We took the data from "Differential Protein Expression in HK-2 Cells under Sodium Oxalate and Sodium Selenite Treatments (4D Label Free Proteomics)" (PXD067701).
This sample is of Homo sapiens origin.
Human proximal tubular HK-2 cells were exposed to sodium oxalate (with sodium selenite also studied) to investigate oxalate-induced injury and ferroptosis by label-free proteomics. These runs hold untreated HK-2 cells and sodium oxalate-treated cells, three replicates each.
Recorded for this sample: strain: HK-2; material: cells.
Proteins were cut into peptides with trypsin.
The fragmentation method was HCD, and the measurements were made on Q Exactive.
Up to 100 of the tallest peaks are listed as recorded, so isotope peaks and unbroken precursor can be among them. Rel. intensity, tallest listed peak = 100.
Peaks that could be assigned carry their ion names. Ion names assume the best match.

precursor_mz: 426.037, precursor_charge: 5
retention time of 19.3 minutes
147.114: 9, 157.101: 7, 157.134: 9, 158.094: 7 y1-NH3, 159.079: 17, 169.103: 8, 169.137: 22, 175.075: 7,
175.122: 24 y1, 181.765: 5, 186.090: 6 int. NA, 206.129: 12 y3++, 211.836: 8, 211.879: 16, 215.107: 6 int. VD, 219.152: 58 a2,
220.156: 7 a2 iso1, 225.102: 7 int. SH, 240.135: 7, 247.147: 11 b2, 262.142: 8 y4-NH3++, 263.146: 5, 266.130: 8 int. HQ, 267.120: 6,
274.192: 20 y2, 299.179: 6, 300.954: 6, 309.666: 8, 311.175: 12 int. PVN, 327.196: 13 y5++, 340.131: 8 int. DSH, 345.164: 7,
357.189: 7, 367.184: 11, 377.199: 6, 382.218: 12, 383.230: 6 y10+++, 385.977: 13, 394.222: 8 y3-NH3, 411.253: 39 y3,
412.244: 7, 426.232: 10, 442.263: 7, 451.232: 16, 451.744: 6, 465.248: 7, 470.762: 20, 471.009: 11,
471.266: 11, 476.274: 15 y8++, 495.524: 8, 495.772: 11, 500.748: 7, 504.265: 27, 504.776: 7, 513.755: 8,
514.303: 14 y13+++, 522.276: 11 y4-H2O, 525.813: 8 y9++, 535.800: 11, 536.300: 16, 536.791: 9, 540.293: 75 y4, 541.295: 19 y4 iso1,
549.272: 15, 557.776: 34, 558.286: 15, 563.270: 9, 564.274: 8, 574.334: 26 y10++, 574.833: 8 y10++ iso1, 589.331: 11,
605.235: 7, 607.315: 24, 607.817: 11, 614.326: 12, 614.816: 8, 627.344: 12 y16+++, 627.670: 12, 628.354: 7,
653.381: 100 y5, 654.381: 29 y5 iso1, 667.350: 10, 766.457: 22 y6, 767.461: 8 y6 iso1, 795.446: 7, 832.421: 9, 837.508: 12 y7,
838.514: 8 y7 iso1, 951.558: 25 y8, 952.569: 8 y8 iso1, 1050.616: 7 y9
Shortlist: {"FVDSHHQKPVNAIIEHVR": "near certain, 99%"}
Modifications: none; Bonds covered: 12 of 17; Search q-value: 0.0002; From protein: Staphylococcal nuclease domain-containing protein 1 (SND1, Q7KZF4); Organism: Homo sapiens; Precursor neutral mass: 2125.149 Da; Order taken from the database: F1-V2, D3-H5, H6-K8